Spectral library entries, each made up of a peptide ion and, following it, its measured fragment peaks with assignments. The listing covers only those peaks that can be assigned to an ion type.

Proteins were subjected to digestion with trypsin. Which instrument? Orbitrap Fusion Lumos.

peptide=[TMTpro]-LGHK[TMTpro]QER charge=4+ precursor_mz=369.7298
<peaks>
#1 110.0712 ... 7372 Imm-H
#2 175.1188 ... 2242 y(1)
#3 304.1611 ... 987 y(2)
#4 305.2142 ... 6425 intact tag
#5 306.6927 ... 1039 b(3)(2+)
#6 334.5318 ... 2362 y(5)(3+)
#7 353.5394 ... 662 y(6)(3+)
#8 390.3031 ... 1343 a(1)
#9 418.2985 ... 2741 b(1)
#10 432.2199 ... 4809 y(3)
#11 432.7642 ... 6098 y(4)(2+)
#12 475.3196 ... 9999 b(2)
#13 501.2942 ... 1604 y(5)(2+)
#14 521.2917 ... 360 y(6)-17(2+)
#15 522.8431 ... 333 b(4)(2+)
#16 529.8045 ... 4074 y(6)(2+)
#17 584.3844 ... 351 a(3)
#18 612.3804 ... 478 b(3)
</peaks>
Confidence: 0.99

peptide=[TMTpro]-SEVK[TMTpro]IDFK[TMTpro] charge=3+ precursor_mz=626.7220
<peaks>
#1 305.2141 ... 4108 intact tag
#2 392.2453 ... 1592 b(1)
#3 451.3196 ... 5753 y(1)
#4 521.2884 ... 3260 b(2)
#5 526.8329 ... 2836 b(4)(2+)
#6 583.3745 ... 1516 b(5)(2+)
#7 598.3874 ... 9999 y(2)
#8 620.3552 ... 3111 b(3)
#9 640.8883 ... 8690 b(6)(2+)
#10 679.4351 ... 1414 y(6)(2+)
#11 713.4146 ... 4603 y(3)
#12 826.4987 ... 3899 y(4)
#13 1052.6505 ... 799 b(4)
#14 1280.7737 ... 1541 b(6)
</peaks>
Confidence: 0.99

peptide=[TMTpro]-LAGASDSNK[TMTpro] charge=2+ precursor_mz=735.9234
<peaks>
#1 305.2130 ... 4350 intact tag
#2 390.3034 ... 3574 a(1)
#3 418.2982 ... 9999 b(1)
#4 451.3192 ... 4231 y(1)
#5 489.3352 ... 5421 b(2)
#6 546.3549 ... 3051 b(3)
#7 565.3632 ... 1766 y(2)
#8 589.3981 ... 1974 a(4)
#9 617.3949 ... 3254 b(4)
#10 652.3974 ... 7901 y(3)
#11 704.4234 ... 1136 b(5)
#12 726.9182 ... 1613 p-18(2+)
#13 767.4188 ... 1064 y(4)
#14 819.4515 ... 6193 b(6)
#15 854.4536 ... 4829 y(5)
#16 925.4932 ... 1050 y(6)
#17 982.5109 ... 5369 y(7)
#18 1020.5311 ... 2038 b(8)
#19 1053.5507 ... 6200 y(8)
</peaks>
Confidence: 0.99